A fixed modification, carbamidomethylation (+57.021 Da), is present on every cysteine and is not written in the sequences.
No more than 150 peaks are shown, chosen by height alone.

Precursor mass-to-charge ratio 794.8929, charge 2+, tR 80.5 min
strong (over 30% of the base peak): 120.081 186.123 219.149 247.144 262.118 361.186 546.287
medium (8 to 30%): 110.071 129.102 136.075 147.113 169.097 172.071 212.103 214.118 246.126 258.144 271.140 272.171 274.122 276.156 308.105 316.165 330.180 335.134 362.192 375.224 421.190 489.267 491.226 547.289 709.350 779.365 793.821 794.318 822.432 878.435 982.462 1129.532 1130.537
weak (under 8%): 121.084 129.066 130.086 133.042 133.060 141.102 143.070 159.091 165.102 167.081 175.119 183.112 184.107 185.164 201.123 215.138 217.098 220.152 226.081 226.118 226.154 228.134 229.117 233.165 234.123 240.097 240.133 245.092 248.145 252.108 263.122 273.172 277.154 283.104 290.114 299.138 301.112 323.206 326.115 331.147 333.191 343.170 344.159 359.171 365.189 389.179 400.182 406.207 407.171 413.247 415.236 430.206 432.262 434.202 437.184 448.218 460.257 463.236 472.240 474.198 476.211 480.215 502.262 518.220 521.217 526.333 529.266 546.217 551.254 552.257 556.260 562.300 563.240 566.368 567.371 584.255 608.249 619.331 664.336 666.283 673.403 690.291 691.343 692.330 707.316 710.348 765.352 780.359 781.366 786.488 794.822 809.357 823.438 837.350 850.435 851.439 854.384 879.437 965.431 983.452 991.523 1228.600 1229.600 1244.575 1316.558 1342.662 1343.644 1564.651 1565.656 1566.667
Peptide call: VFNVFCLYGNVEK
P(correct): 99%
Close rivals: nothing close
Modifications: only the fixed ones | Monoisotopic mass: 1587.7756 Da | Precursor mass error: -2.7 ppm | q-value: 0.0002 | Neutral mass: 1587.771 Da | Order not fixed by the main ion series: V1-F2
Explained peaks:
m/z 120.081: Imm-F
m/z 121.084: Imm-F M+1
m/z 129.102: y(1)-H2O
m/z 130.086: y(1)-NH3
m/z 133.042: Imm-C(cam)
m/z 136.075: Imm-Y
m/z 147.113: y(1)
m/z 172.071: int. GN
m/z 186.123: int. NV-CO
m/z 201.123: int. VE-CO
m/z 214.118: int. NV
m/z 219.149: a(2)
m/z 220.152: a(2) M+1
m/z 229.117: int. VE
m/z 234.123: int. FN-CO
m/z 246.126: int. CL-CO
m/z 247.144: b(2)
m/z 248.145: b(2) M+1
m/z 258.144: y(2)-H2O
m/z 262.118: int. FN
m/z 263.122: int. FN M+1
m/z 271.140: int. GNV
m/z 274.122: int. CL
m/z 276.156: y(2)
m/z 277.154: int. LY
m/z 308.105: int. FC
m/z 333.191: a(3)
m/z 335.134: int. YGN
m/z 344.159: b(3)-NH3
m/z 361.186: b(3)
m/z 362.192: b(3) M+1
m/z 375.224: y(3)
m/z 400.182: int. GNVE
m/z 407.171: int. VFC
m/z 421.190: int. FCL
m/z 432.262: a(4)
m/z 434.202: int. YGNV
m/z 437.184: int. CLY
m/z 448.218: int. LYGN
m/z 460.257: b(4)
m/z 472.240: y(4)-NH3
m/z 489.267: y(4)
m/z 521.217: int. NVFC
m/z 529.266: y(5)-NH3
m/z 546.287: y(5)
m/z 547.289: y(5) M+1
m/z 556.260: y(9)-H2O^2
m/z 584.255: int. FCLY
m/z 691.343: y(6)-H2O
m/z 692.330: y(6)-NH3
m/z 709.350: y(6)
m/z 710.348: y(6) M+1
m/z 822.432: y(7)
m/z 823.438: y(7) M+1
m/z 965.431: y(8)-NH3
m/z 982.462: y(8)
m/z 1129.532: y(9)
m/z 1130.537: y(9) M+1
m/z 1228.600: y(10)
m/z 1229.600: y(10) M+1

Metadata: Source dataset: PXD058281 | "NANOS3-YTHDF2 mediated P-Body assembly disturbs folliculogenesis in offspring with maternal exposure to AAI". The sample was sourced from Mus musculus. Sample details: extract: DDX6 immunoprecipitation. The digest was prepared with trypsin. Acquired on Q Exactive HF with HCD.